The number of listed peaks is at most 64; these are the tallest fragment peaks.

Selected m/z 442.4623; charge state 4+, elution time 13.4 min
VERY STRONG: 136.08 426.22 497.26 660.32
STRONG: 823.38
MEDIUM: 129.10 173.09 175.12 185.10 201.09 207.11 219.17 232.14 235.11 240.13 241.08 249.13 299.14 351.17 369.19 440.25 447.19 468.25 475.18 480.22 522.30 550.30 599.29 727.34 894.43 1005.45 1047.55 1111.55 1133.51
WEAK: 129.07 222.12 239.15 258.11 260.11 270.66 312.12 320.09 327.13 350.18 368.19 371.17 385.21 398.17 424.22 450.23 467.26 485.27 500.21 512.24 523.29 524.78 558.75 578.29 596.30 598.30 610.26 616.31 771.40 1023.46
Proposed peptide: QKEVMQEAYYAGHGR
Posterior probability: 0.99
Molecular formula: C76H115N23O24S
Monoisotopic mass: 1765.8206 Da
Matched intensity: 78%
Backbone bonds with an ion: 11 of 14
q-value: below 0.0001
Protein match: 5'-deoxynucleotidase (SMACR_01136, A0A8S8ZU13)
Residues: 257-271
Protein's organism: Sordaria macrospora
Residues the ladder does not order: Q1-V4
Annotated peaks:
175.12  y1
232.14  y2
185.10  y3²⁺
426.22  y4
497.26  y5
249.13  y5²⁺
660.32  y6
823.38  y7
894.43  y8
1023.46  y9
512.24  y9²⁺
485.27  b4
616.31  b5
1005.45  y9-H2O
1133.51  y10-H2O
239.15  b2-H2O
240.13  b2-NH3
368.19  b3-H2O
467.26  b4-H2O
468.25  b4-NH3
598.30  b5-H2O
599.29  b5-NH3
727.34  b6-NH3
129.07  internal-AG
173.09  internal-EA-CO
201.09  internal-EA
207.11  internal-AY-CO
235.11  internal-AY
258.11  internal-QE
260.11  internal-MQ
299.14  internal-YY-CO
327.13  internal-YY
398.17  internal-AYY
136.08  imm. Y

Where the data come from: Sample from Sordaria macrospora. Sample conditions: strain: R19027 (wild type); genotype: wild type; genome: PRJNA391581; material: mycelium; time: 7 days; medium: BMM liquid medium; method: trypsin digestion, pH 8. Protease: trypsin.